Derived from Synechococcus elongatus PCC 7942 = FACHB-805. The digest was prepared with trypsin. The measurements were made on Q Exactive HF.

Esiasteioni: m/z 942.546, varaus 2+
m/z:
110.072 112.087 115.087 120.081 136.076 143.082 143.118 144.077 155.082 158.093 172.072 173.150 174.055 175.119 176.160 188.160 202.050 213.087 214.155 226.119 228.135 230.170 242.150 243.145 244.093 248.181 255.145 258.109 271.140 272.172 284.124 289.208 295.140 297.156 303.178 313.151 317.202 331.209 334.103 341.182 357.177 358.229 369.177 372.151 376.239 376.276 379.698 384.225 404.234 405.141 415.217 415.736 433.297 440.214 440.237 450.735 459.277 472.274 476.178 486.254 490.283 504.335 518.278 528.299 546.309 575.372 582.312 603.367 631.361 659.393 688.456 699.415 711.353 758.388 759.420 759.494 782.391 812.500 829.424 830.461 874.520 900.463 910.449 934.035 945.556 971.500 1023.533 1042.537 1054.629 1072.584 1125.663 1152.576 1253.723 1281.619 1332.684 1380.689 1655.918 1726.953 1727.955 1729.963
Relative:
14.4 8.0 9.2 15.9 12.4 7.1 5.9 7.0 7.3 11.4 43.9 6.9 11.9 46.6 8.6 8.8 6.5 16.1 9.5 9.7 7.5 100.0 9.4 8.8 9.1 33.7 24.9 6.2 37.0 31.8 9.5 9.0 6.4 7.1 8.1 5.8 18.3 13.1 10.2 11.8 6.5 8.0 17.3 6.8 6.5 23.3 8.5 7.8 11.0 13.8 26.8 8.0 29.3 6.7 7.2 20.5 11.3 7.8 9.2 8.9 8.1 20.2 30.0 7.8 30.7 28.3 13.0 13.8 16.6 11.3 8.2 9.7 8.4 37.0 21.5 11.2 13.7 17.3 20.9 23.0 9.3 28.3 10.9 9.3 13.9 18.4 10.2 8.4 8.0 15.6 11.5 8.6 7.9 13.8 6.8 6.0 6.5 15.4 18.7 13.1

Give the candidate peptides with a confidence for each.
[TMT6plex]-SSNLQAIEIGGSLIPR [0.99]

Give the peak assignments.
230.17 = tag ion; 175.12 = y1; 272.17 = y2; 518.28 = b3; 255.15 = y2-NH3; 830.46 = b6; 759.42 = b5; 317.20 = b1; 812.50 = y8; 631.36 = b4; 1072.58 = b8; 603.37 = a4; 1125.66 = y11; 158.09 = y1-NH3; 404.23 = b2; 699.42 = y7; 934.04 = parent-NH3²⁺; 289.21 = a1; 490.28 = a3; 112.09 = immonium R-NH3; 1054.63 = y10; 1253.72 = y12; 228.14 = IGG internal; 376.24 = a2; 357.18 = EIGG internal

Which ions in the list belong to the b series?
b1, b2, b3, b4, b5, b6 and b8.

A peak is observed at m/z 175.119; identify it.
It is y1 at m/z 175.119: the last residue (R), charge 1+.

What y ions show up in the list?
y1, y2, y7, y8, y10, y11 and y12.

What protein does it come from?
3-phosphoshikimate 1-carboxyvinyltransferase (aroA, Q31RQ5), residues 317 to 332.